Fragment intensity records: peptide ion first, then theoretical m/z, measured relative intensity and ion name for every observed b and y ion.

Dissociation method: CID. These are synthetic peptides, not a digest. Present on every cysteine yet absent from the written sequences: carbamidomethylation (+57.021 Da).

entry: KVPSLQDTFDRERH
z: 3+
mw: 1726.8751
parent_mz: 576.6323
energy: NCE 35
moz: [221.114, 228.171, 299.164, 312.178, 325.223, 327.203, 356.678, 412.255, 430.212, 435.240, 441.220, 480.736, 525.340, 538.249, 566.288, 597.322, 602.279, 644.338, 653.398, 702.337, 708.859, 712.349, 750.863, 768.425, 786.910, 800.397, 859.417, 869.473, 960.465, 1075.492, 1131.568]
I: [1, 2, 1, 1, 1, 1, 1, 1, 1, 1, 1, 4, 2, 1, 1, 1, 1, 1, 1, 2, 1, 1, 100, 1, 1, 14, 1, 1, 1, 1, 1]
ion: ["y3(2+)", "b2", "y4(2+)", "y2", "b3", "b6(2+)", "y5(2+)", "b4", "y6(2+)", "b8(2+)", "y3", "y7(2+)", "b5", "y8(2+)", "b10(2+)", "y4", "y9(2+)", "b11(2+)", "b6", "y11(2+)", "b12(2+)", "y5", "y12(2+)", "b7", "b13(2+)", "y13(2+)", "y6", "b8", "y7", "y8", "b10"]

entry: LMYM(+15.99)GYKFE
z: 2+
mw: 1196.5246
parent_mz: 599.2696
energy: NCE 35
moz: [245.132, 293.647, 295.129, 322.158, 408.195, 423.224, 452.209, 477.207, 542.728, 555.231, 586.287, 612.252, 643.309, 775.315, 790.344, 903.410, 953.407, 1050.479, 1084.448]
I: [16, 1, 30, 1, 7, 25, 2, 100, 13, 14, 7, 2, 36, 35, 27, 36, 88, 29, 6]
ion: ["b2", "y4(2+)", "y2", "y5(2+)", "b3", "y3", "b7(2+)", "y7(2+)", "y8(2+)", "b4", "y4", "b5", "y5", "b6", "y6", "b7", "y7", "b8", "y8"]

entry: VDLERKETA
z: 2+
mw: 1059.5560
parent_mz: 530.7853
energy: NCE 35
moz: [191.103, 215.103, 302.674, 320.145, 328.187, 367.196, 371.216, 423.738, 435.738, 448.240, 457.229, 481.251, 486.261, 604.341, 613.330, 733.384, 741.425, 846.468, 870.468, 961.495, 971.516]
I: [4, 5, 2, 1, 4, 1, 1, 100, 16, 2, 4, 22, 17, 14, 2, 6, 10, 7, 9, 2, 1]
ion: ["y2", "b2", "y5(2+)", "y3", "b3", "y6(2+)", "b6(2+)", "y7(2+)", "b7(2+)", "y4", "b4", "y8(2+)", "b8(2+)", "y5", "b5", "y6", "b6", "y7", "b7", "y8", "b8"]

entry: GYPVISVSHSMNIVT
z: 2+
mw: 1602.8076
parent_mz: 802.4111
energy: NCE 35
moz: [318.145, 332.218, 401.200, 417.213, 446.261, 470.748, 494.250, 514.264, 530.297, 577.301, 579.784, 594.308, 617.329, 636.806, 643.842, 664.333, 692.369, 693.348, 716.398, 742.882, 773.900, 888.424, 940.489, 987.493, 1027.521, 1074.525, 1158.561, 1187.609, 1272.604, 1286.677, 1383.730, 1385.688, 1484.757]
I: [1, 1, 1, 1, 1, 1, 1, 1, 2, 1, 1, 1, 1, 25, 1, 2, 4, 97, 2, 100, 2, 2, 1, 1, 1, 2, 4, 1, 7, 1, 1, 12, 1]
ion: ["b3", "y3", "y7(2+)", "b4", "y4", "b9(2+)", "y9(2+)", "b10(2+)", "b5", "y5", "b11(2+)", "y11(2+)", "b6", "b12(2+)", "y12(2+)", "y6", "y13(2+)", "b13(2+)", "b7", "b14(2+)", "y14(2+)", "y8", "b9", "y9", "b10", "y10", "b11", "y11", "b12", "y12", "y13", "b13", "b14"]